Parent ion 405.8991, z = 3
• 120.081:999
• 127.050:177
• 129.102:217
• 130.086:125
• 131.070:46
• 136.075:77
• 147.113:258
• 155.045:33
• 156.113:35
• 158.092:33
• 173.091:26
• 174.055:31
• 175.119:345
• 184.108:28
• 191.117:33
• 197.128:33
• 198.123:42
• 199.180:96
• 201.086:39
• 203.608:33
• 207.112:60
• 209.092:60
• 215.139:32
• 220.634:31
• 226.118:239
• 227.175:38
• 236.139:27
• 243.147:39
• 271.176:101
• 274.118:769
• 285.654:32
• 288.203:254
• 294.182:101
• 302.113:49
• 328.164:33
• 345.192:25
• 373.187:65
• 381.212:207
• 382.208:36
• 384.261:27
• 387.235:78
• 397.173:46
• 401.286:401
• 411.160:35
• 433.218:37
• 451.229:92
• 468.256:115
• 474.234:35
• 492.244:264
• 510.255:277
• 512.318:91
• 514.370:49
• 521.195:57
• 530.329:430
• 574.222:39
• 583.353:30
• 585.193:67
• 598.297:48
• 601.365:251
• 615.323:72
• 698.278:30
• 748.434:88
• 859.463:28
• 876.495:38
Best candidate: NKPQFAEIIR
Probability: 0.99
Chemical formula: C55H90N16O15
Matched intensity: 52%
Backbone bonds with an ion: 8 of 9
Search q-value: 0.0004
Measured neutral mass: 1214.675 Da
Specificity: one end was not made by the enzyme
Order taken from the database: N1-K2
Fragment ions: 175.119 -> y1, 288.203 -> y2, 401.286 -> y3, 530.329 -> y4, 601.365 -> y5, 748.434 -> y6, 876.495 -> y7, 243.147 -> b2, 468.256 -> b4, 615.323 -> b5, 158.092 -> y1-NH3, 271.176 -> y2-NH3, 384.261 -> y3-NH3, 512.318 -> y4-H2O, 583.353 -> y5-H2O, 859.463 -> y7-NH3, 226.118 -> b2-NH3, 451.229 -> b4-NH3, 598.297 -> b5-NH3, 173.091 -> internal AE-CO, 199.180 -> internal II-CO, 201.086 -> internal AE, 227.175 -> internal II, 373.187 -> internal PQF, 120.081 -> imm(F)

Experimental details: Source species: Marchantia polymorpha. The peptides come from proteins digested with trypsin. The spectra come from Orbitrap Exploris 480, and fragmentation was by HCD.